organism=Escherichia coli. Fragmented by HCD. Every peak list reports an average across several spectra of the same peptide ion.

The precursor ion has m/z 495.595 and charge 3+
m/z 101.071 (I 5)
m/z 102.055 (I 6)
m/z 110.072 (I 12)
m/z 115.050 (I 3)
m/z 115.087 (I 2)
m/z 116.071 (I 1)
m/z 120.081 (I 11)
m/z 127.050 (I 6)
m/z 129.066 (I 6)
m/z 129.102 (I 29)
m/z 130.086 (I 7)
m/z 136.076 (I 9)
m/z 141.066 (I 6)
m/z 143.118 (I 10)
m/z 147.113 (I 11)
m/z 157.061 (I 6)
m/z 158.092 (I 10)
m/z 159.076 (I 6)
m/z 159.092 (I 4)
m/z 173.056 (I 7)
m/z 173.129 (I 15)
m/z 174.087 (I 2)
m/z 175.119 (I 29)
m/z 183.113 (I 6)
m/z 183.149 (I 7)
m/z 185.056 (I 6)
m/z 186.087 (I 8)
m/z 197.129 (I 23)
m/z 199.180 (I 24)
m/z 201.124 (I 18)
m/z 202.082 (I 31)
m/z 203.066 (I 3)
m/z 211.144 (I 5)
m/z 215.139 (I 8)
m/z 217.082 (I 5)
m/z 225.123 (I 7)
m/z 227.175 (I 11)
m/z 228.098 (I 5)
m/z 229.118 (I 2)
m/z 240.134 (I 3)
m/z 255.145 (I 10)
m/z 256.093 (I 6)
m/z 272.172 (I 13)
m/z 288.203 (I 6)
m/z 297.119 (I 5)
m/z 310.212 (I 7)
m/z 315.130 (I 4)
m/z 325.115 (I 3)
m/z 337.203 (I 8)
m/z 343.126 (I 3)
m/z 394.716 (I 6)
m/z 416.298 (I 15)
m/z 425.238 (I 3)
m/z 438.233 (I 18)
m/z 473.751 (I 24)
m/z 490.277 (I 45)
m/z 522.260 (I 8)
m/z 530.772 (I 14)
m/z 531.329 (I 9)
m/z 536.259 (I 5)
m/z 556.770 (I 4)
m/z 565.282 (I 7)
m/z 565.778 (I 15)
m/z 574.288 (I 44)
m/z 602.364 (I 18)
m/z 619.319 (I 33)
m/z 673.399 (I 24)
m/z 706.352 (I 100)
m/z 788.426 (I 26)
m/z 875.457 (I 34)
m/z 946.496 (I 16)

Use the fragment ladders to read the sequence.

The precursor's neutral mass is 1483.763 Da, given m/z 495.595 and charge 3+.

y series, read from the C-terminus, starting from water plus a proton (19.018):
y1 175.119: +156.101 = R
y2 288.203: +113.084 = L/I
y3 416.298: +128.095 = K
y4 531.329: +115.031 = D
y5 602.364: +71.035 = A
y6 673.399: +71.035 = A
y7 788.426: +115.027 = D
y8 875.457: +87.031 = S
y9 946.496: +71.039 = A
Mass difference, last y ion to MH+: 538.27 = a gap, left open

Series: b; read from: N-terminus; start: a proton (1.007):
b ion 225.123: +224.116 = a gap, left open
b ion 425.238: +200.115 = possibly L/I + S, or T + V (order not shown)

From b 425.238, y 946.496 and the neutral mass: 114.04 = N

From these steps alone: (224.116 Da)(200.115 Da)NASDAADKLR. Read L as L or I.

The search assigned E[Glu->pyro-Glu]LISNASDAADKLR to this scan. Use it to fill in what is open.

224.116: E[Glu->pyro-Glu]L, 224.116 by calculation
200.115: IS, 200.116 by calculation
Total: 1483.763 Da calculated, 1483.763 Da from the precursor.

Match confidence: secure, 99%
Fragment assignments:
574.288 → y(11)^2+
875.457 → y(8)
202.082 → internal-SN
175.119 → y(1)
788.426 → y(7)
473.751 → y(9)^2+
199.180 → internal-LI-CO
673.399 → y(6)
197.129 → a(2)
438.233 → y(8)^2+
201.124 → internal-IS
602.364 → y(5)
946.496 → y(9)
416.298 → y(3)
173.129 → internal-IS-CO
565.778 → y(11)-NH3^2+
530.772 → y(10)^2+
227.175 → internal-LI
158.092 → y(1)-NH3
531.329 → y(4)
337.203 → y(6)^2+
186.087 → internal-NA
522.260 → b(5)-NH3
225.123 → b(2)
310.212 → a(3)
565.282 → y(11)-H2O^2+
394.716 → y(7)^2+
159.076 → internal-AS
183.113 → internal-IS-H2O
288.203 → y(2)
185.056 → internal-SD-H2O
141.066 → internal-AS-H2O
203.066 → internal-SD
425.238 → b(4)
174.087 → internal-SN-CO